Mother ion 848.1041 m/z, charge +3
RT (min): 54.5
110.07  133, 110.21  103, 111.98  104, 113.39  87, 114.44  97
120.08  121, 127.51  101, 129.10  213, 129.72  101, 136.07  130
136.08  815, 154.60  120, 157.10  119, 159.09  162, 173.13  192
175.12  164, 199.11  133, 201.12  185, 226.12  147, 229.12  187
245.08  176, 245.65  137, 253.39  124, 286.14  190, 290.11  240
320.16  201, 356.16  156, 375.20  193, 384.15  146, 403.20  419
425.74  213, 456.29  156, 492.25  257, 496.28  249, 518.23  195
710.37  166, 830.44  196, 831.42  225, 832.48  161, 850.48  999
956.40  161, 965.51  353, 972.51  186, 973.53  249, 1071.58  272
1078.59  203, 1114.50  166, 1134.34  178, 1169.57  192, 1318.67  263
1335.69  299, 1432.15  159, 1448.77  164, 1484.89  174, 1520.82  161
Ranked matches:
#1 ANQSPTPLDVALQEIDPQLDLHK | 90%
PTMs: none
Chemical formula: C111H180N30O38
Error: -6.7 ppm
Intensity explained: 35%
Protein: Chromosomal replication initiator protein DnaA (dnaA, A0A2D3L869)
Protein positions: 112-134
Assigned peaks:
* 110.07 = H immonium
* 129.10 = y1-H2O
* 286.14 = internal SPT
* 384.15 = b4-NH3
* 425.74 = y7 2+
* 496.28 = internal PLDVA
* 832.48 = y7-H2O
* 850.48 = y7
* 965.51 = y8
* 972.51 = y17 2+
* 1071.58 = y19 2+
* 1078.59 = y9
* 1318.67 = b13-NH3
* 1335.69 = b13
* 1448.77 = y12

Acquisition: Species: Prevotella intermedia ATCC 25611 = DSM 20706. Experimental condition: strain: ATCC 25611. The digestion used trypsin. Data were collected on Orbitrap Fusion Lumos.